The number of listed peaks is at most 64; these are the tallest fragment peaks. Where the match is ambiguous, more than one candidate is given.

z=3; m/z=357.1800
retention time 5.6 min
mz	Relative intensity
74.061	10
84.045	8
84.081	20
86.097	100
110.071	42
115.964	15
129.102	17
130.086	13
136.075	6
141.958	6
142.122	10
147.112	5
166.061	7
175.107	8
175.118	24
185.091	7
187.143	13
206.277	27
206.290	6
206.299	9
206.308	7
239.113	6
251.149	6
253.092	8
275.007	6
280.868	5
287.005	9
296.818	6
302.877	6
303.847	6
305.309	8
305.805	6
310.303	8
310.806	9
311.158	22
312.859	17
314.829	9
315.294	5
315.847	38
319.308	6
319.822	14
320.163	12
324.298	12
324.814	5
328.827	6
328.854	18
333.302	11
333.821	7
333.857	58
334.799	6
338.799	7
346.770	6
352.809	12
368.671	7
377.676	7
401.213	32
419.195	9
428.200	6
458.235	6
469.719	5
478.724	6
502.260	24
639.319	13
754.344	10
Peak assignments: 175.118 y1, 401.213 y3, 502.260 y4, 639.319 y5, 320.163 y5²⁺, 754.344 y6, 377.676 y6²⁺, 428.200 y7²⁺, 478.724 y8²⁺, 311.158 y5-H2O²⁺, 368.671 y6-H2O²⁺, 419.195 y7-H2O²⁺, 469.719 y8-H2O²⁺, 187.143 a2, 74.061 Imm-T, 84.045 Imm-E-H2O, 86.097 Imm-L/I, 110.071 Imm-H
Best match: LTTDHTPER [confident, 99%]
Mods: none
Formula: C44H72N14O17
Calculated monoisotopic mass: 1068.5200 Da
Intensity explained: 41%
Cleavages seen: 7 of 8
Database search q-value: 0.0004
Protein match: Protein phosphatase Mn(2+)-dependent 1K (Ppm1k, Q8BXN7)
Organism: Mus musculus
Observed mass: 1068.518 Da

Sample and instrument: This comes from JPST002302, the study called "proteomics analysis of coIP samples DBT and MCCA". The biological material was derived from Mus musculus. Sample details: treatment: anti-MCCA antibody pull-down. The peptides come from proteins digested with trypsin. Mass spectrometer Q Exactive, fragmentation HCD.